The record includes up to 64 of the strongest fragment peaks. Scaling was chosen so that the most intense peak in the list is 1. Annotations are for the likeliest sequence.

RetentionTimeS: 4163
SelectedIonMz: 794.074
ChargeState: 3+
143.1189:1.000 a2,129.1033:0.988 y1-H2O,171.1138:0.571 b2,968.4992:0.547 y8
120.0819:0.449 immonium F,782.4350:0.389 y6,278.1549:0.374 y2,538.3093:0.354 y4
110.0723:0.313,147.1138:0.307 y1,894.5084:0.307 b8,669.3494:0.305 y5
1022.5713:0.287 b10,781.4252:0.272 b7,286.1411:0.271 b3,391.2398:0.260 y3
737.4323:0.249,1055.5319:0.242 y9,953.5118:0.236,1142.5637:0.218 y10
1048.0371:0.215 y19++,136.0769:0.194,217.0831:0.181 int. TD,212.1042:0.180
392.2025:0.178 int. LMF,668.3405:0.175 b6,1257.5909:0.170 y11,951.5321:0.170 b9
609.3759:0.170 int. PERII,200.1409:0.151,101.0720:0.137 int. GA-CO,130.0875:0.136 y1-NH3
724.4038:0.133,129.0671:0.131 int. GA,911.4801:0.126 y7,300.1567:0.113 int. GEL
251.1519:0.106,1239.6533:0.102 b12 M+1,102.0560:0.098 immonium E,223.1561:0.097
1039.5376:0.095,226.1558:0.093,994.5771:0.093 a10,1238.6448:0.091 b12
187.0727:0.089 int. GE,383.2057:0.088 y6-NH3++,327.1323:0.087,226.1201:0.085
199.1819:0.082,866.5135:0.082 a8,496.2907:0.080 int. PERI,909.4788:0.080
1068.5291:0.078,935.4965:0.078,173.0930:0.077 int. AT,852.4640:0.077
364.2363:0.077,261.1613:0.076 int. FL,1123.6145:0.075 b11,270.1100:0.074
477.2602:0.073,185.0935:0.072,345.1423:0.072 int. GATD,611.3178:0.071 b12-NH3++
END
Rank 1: GLDPERIIGATDSSGELMFLMK
Chance of being right: 0.99
PTMs: none; Chemical formula: C103H170N26O34S2; Theoretical neutral mass: 2379.1814 Da; Share of listed intensity explained: 79%; Cleavages seen: 18 of 21; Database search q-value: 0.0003; Measured neutral mass: 2379.200 Da; Order not fixed by the main ion series: G1-L2, P4-R6

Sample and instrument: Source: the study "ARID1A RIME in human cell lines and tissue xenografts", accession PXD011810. The material is from Homo sapiens. Proteolytic enzyme: trypsin. Fragmented by HCD.